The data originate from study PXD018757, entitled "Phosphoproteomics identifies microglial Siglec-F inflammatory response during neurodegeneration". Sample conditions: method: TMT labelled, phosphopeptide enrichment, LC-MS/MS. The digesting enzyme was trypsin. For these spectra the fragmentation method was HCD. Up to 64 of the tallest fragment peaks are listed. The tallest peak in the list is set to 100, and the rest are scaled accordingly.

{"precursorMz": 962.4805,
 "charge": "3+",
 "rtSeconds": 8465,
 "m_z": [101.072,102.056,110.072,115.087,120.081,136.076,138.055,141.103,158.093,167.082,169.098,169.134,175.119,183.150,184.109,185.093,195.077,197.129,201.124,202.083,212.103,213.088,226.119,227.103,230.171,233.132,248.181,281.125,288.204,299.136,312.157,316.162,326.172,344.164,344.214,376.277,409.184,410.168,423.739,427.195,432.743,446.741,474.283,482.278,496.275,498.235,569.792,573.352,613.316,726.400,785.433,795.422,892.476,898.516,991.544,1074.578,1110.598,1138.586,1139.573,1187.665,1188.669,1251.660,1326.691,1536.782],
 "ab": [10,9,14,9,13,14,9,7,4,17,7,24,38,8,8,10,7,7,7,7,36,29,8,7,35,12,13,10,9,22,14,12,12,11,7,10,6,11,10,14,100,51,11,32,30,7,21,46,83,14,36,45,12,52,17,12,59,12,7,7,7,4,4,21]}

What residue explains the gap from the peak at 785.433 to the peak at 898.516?
The gap is 113.083, which matches leucine or isoleucine (L/I), residue mass 113.084.

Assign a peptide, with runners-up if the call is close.
[TMT6plex]-GGPGDIS[Phospho]PVM[Oxidation]LPNSQPDLPDVWLR
Confidence: high
Could also be: none

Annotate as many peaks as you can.
imm(Q) = 101.072 | y_1-NH3 = 158.093 | y_1 = 175.119 | GPG internal = 212.103 | tag ion = 230.171 | PNS-H2O internal = 281.125 | y_2 = 288.204 | PNS internal = 299.136 | PDV internal = 312.157 | PDL internal = 326.172 | PVM[Oxidation] internal = 344.164 | b_2 = 344.214 | PNSQ internal = 427.195 | y_3 = 474.283 | PDVW internal = 498.235 | y_4 = 573.352 | b_5 = 613.316 | b_6 = 726.400 | y_6 = 785.433 | b_7-H3PO4 = 795.422 | b_8-H3PO4 = 892.476 | y_7 = 898.516 | b_9-H3PO4 = 991.544 | y_9 = 1110.598 | b_10-H3PO4 = 1138.586 | b_11-H3PO4 = 1251.660 | y_13 = 1536.782

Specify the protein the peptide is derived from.
Protein dispatched homolog 2 (Disp2, Q8CIP5), residues 1311 to 1334.

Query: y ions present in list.
y1, y2, y3, y4, y6, y7, y9 and y13.

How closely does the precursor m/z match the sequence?
With a calculated m/z of 962.4751, the error comes to +5.7 ppm.

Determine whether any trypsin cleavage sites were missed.
Missed sites: 0.